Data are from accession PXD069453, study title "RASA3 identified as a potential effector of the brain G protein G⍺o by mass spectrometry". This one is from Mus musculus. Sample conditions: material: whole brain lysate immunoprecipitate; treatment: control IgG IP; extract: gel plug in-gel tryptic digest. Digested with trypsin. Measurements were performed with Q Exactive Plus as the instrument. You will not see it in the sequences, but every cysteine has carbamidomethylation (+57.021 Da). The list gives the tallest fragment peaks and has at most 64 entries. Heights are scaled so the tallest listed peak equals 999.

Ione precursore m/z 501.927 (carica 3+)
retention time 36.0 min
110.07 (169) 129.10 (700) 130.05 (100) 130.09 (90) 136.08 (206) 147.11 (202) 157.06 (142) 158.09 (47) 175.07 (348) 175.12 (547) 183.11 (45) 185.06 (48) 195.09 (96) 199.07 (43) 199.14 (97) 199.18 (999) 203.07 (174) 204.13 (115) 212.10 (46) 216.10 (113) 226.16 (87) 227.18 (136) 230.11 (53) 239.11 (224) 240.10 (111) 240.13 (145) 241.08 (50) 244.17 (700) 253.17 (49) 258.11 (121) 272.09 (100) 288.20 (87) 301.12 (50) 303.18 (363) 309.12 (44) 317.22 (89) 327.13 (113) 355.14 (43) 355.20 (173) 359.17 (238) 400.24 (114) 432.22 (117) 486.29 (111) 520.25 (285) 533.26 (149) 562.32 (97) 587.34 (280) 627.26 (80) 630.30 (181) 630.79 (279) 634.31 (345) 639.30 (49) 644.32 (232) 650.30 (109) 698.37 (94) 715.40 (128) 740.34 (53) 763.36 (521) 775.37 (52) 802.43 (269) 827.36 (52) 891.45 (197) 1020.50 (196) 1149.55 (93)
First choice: LIQEEKETTEQR
Certainty: 0.99
Calculated mass: 1502.7577 Da; Explained intensity: 37%; Bond coverage: 10 of 11; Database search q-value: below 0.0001; Protein match: Liprin-alpha-3 (Ppfia3, P60469); Protein positions: 619-630; Taxon: Mus musculus; Residues the ladder does not order: none
Fragment annotation: 175.12 y1 +R, 303.18 y2 +Q, 432.22 y3 +E, 533.26 y4 +T, 634.31 y5 +T, 763.36 y6 +E, 891.45 y7 +K, 1020.50 y8 +E, 1149.55 y9 +E, 639.30 y10²⁺ +Q, 227.18 b2 +LI, 158.09 y1-NH3, 630.30 y10-H2O²⁺, 630.79 y10-NH3²⁺, 199.18 a2